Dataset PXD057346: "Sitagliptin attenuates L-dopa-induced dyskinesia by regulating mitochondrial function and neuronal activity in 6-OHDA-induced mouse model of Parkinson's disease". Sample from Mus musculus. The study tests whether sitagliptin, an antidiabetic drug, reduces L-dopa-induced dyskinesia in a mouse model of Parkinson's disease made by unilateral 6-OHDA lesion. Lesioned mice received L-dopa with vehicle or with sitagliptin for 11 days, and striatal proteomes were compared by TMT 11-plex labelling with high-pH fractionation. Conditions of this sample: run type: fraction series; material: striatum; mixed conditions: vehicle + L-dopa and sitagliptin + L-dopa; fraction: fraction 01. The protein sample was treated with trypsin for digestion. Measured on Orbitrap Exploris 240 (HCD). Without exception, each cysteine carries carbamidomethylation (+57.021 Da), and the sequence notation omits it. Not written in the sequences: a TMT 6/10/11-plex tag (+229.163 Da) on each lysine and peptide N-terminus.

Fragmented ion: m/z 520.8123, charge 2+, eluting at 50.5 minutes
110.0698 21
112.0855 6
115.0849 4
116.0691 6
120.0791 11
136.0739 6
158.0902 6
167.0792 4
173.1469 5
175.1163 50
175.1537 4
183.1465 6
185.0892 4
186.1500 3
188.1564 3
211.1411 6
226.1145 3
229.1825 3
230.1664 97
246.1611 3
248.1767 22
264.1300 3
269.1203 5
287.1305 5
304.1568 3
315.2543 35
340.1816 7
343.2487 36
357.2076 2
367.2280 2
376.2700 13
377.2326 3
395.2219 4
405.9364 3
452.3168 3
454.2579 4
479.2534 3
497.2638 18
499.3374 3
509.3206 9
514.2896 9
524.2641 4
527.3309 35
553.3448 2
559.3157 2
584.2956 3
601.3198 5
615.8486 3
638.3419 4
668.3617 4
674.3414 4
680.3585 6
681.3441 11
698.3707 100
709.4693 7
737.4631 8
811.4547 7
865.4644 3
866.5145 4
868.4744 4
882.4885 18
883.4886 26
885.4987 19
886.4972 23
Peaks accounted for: {"112.0855": "imm. R-NH3", "158.0902": "y1-NH3", "167.0792": "internal-PS-H2O", "175.1163": "y1", "183.1465": "internal-PL-CO", "185.0892": "internal-PS", "211.1411": "internal-PL", "230.1664": "whole tag", "287.1305": "y2-NH3", "304.1568": "y2", "315.2543": "a1", "340.1816": "internal-PLE", "343.2487": "b1", "395.2219": "internal-PSPL", "497.2638": "y4-NH3", "499.3374": "a3", "509.3206": "b3-H2O", "514.2896": "y4", "524.2641": "internal-PSPLE", "527.3309": "b3", "584.2956": "y5-NH3", "601.3198": "y5", "680.3585": "y6-H2O", "681.3441": "y6-NH3", "698.3707": "y6", "709.4693": "a5", "737.4631": "b5"}
Leading candidate: IPSPLER, probability 0.90 or LPSPIER, probability 0.10
Modifications: only the fixed ones
Chemical formula: C44[13C]4H82N11[15N]O13
Explained intensity: 65%
Cleavages seen: 5 of 6
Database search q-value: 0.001
Measured neutral mass: 1039.610 Da
Order not fixed by the main ion series: P4-L5